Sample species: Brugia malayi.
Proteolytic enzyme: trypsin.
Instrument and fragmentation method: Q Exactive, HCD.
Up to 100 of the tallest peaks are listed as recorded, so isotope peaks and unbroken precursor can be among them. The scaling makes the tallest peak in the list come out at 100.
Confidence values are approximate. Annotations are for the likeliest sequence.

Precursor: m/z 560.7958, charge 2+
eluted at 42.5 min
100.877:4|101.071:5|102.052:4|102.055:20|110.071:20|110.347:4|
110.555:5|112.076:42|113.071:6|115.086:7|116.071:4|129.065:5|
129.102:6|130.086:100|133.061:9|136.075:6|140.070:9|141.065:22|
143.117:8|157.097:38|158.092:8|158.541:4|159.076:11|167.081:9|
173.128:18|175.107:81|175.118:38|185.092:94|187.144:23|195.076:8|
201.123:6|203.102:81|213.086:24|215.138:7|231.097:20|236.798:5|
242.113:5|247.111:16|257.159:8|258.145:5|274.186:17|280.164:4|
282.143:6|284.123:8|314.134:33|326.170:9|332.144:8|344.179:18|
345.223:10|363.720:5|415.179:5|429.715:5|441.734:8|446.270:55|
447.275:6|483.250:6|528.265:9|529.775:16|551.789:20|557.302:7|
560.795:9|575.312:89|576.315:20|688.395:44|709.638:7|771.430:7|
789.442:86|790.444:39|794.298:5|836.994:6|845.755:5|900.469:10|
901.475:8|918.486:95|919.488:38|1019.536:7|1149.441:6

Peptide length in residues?
Length: 10 residues.

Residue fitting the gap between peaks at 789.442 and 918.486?
The gap is 129.044, which matches glutamate (E), residue mass 129.043.

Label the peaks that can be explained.
102.055 imm E | 158.092 y1-NH3 | 175.107 a2 | 175.118 y1 | 185.092 b2-H2O | 187.144 int TL-CO | 203.102 b2 | 213.086 int TE-H2O | 215.138 int TL | 231.097 int TE | 257.159 y2-NH3 | 274.186 y2 | 314.134 b3-H2O | 326.170 int ETL-H2O | 332.144 b3 | 344.179 int ETL | 345.223 y3 | 415.179 b4-H2O | 446.270 y4 | 447.275 y4 13C | 528.265 b5-H2O | 551.789 prec-H2O++ | 557.302 y5-H2O | 560.795 prec++ | 575.312 y5 | 576.315 y5 13C | 688.395 y6 | 771.430 y7-H2O | 789.442 y7 | 790.444 y7 13C | 900.469 y8-H2O | 901.475 y8-H2O 13C | 918.486 y8 | 919.488 y8 13C | 1019.536 y9

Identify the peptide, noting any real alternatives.
TTETLETAVR
How sure: secure

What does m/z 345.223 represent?
Assignment for m/z 345.223: y3, i.e. the last 3 residues (AVR), charge 1+.

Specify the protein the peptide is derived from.
BMA-HEH-1 (Bm1_35600, A0A8L7SKE0), residues 72 to 81; it is shared, with other genes numbering 1.

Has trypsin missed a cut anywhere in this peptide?
No site was missed.

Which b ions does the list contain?
b2 and b3.